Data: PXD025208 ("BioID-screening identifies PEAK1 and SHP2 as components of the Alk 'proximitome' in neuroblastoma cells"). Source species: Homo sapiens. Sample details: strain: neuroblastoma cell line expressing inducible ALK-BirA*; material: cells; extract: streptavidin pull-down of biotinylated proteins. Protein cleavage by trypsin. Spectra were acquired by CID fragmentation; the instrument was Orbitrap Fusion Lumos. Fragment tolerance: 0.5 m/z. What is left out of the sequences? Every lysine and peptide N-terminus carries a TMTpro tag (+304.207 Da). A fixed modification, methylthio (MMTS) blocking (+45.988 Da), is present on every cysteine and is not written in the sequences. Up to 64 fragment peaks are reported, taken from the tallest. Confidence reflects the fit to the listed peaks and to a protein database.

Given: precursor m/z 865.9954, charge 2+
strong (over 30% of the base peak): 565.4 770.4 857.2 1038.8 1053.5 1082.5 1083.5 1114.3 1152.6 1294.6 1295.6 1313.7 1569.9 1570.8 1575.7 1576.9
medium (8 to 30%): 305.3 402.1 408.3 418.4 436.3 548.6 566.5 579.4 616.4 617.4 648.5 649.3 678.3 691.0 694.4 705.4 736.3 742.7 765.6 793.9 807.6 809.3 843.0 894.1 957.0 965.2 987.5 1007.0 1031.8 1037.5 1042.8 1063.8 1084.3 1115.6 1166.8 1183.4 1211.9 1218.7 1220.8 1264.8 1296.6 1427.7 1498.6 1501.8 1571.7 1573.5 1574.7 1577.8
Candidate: LFLTEEDQK
Chance of being right: 0.95
Alternatives: none close
Elemental formula: C66[13C]14H129N13[15N]4O24
Calculated monoisotopic mass: 1729.9747 Da
Error: +0.9 ppm
Share of listed intensity explained: 20%
Bonds covered: 5 of 8
Protein: Transient receptor potential cation channel subfamily M member 7 (TRPM7, Q96QT4)
Location: 1160-1168
Taxon: Homo sapiens
Observed mass: 1729.976 Da
Order taken from the database: T4-E6, Q8-K9
Ions assigned: 1152.6 = b7; 857.2 = prec-18^2+; 1313.7 = y8; 565.4 = b2; 1053.5 = y6; 579.4 = y2; 694.4 = y3; 648.5 = y8-18^2+; 418.4 = b1; 1037.5 = b6